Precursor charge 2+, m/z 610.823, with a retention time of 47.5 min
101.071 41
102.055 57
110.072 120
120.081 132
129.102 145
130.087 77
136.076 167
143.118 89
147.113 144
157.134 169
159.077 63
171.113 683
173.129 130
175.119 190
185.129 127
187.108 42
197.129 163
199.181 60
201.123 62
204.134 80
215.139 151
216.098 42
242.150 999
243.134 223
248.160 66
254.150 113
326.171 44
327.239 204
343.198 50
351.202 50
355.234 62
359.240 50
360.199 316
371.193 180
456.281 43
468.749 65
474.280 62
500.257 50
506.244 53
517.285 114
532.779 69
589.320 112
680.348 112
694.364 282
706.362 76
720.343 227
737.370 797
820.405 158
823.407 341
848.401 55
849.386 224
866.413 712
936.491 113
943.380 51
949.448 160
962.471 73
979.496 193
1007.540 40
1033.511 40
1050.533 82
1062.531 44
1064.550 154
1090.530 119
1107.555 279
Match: IGALEGYRGQ(+0.98)R (low); or IGALEGYR(+0.98)GQR (low)
These differ only in where the modification sits.
Species: Homo sapiens
Observed mass: 1219.631 Da
Fragment annotation for the first candidate: 102.055 -> immonium E, 136.076 -> immonium Y, 143.118 -> a_2, 157.134 -> int. AL-CO, 171.113 -> b_2, 175.119 -> y_1, 185.129 -> int. AL, 215.139 -> int. LE-CO, 242.150 -> b_3, 243.134 -> int. LE, 327.239 -> a_4, 355.234 -> b_4, 371.193 -> int. GALE, 500.257 -> y_4-NH3, 517.285 -> y_4, 680.348 -> y_5, 720.343 -> y_6-NH3, 737.370 -> y_6, 848.401 -> y_7-H2O, 849.386 -> y_7-NH3, 866.413 -> y_7, 962.471 -> y_8-NH3, 979.496 -> y_8, 1033.511 -> y_9-NH3, 1050.533 -> y_9, 1090.530 -> y_10-NH3, 1107.555 -> y_10

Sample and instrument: Material from Homo sapiens was analysed. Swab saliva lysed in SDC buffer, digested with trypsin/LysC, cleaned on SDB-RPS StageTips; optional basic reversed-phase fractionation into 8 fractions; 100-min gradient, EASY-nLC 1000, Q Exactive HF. The sample: material: saliva; clinical group: healthy; fraction: 2. Protease used: trypsin. Fragmentation was done with HCD.